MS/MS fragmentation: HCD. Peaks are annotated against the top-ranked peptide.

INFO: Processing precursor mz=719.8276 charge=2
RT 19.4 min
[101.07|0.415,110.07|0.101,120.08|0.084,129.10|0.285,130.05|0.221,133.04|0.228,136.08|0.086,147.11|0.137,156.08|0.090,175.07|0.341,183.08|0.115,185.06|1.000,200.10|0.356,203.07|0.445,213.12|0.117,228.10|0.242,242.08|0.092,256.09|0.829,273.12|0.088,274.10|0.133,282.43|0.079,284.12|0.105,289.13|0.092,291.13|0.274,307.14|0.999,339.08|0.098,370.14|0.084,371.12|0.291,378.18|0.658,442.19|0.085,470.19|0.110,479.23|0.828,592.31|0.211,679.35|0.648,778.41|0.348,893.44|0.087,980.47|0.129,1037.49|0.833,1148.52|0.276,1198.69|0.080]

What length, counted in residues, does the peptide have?
14 residues long.

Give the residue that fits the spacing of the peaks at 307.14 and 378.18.
Observed difference: 71.04. Matching residue: alanine (A). Residue mass: 71.04.

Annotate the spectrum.
101.07 imm(Q) | 129.10 y(1)-H2O+ | 133.04 imm(C(cam)) | 147.11 y(1)+ | 175.07 a(2)+ | 185.06 b(2)-H2O+ | 200.10 internal AQ | 203.07 b(2)+ | 256.09 b(3)-H2O+ | 273.12 internal QGS | 274.10 b(3)+ | 289.13 y(2)-H2O+ | 307.14 y(2)+ | 378.18 y(3)+ | 479.23 y(4)+ | 592.31 y(5)+ | 679.35 y(6)+ | 778.41 y(7)+ | 893.44 y(8)+ | 980.47 y(9)+ | 1037.49 y(10)+ | 1148.52 y(11)-NH3+

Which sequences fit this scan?
DSAQGSDVSLTAC(cam)K
P(correct): 0.99

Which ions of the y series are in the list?
y1, y2, y3, y4, y5, y6, y7, y8, y9 and y10.